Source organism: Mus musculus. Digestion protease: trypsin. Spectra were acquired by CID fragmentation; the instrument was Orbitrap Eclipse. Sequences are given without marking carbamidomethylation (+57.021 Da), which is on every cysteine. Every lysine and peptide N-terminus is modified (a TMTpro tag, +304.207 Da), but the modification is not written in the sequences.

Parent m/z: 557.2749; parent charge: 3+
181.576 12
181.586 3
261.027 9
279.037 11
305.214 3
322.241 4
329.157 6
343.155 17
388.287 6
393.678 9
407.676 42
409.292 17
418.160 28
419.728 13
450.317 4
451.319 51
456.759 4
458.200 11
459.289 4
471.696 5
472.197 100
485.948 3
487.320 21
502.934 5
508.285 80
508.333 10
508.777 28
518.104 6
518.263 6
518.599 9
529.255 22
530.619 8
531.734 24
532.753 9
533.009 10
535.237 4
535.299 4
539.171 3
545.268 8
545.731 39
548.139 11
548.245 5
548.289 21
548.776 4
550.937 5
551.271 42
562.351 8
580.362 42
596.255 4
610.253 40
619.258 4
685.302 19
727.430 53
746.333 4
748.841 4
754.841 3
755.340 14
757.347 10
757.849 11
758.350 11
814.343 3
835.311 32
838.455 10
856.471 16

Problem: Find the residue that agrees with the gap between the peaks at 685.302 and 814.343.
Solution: The spacing comes out at 129.041. That corresponds to glutamate (E), residue mass 129.043.

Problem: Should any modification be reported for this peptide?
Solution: Yes, the peptide bears phosphorylation on Y1.

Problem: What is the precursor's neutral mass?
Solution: The value is 1668.803 Da, the product of (m/z − 1.00728) and 3.

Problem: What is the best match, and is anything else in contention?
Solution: Y(+79.97)HEEFEK
ID confidence: confident

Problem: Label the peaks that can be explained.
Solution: b4^2 (472.197); y3 (727.430); y1 (451.319); prec-H2O^3 (551.271); y2 (580.362); b3^2 (407.676); b6^2 (610.253); b5^2 (545.731); b2 (685.302); b2^2 (343.155); y4 (856.471); y4-H2O (838.455); y2-H2O (562.351); b1 (548.245); whole tag (305.214); b3 (814.343)

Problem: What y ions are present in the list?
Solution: y1, y2, y3 and y4.

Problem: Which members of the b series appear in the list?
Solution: b1, b2, b3, b4, b5 and b6.

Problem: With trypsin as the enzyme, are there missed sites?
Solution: Zero missed sites.

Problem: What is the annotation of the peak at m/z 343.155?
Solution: m/z 343.155 is b2^2: the first 2 residues (YH), charge 2+.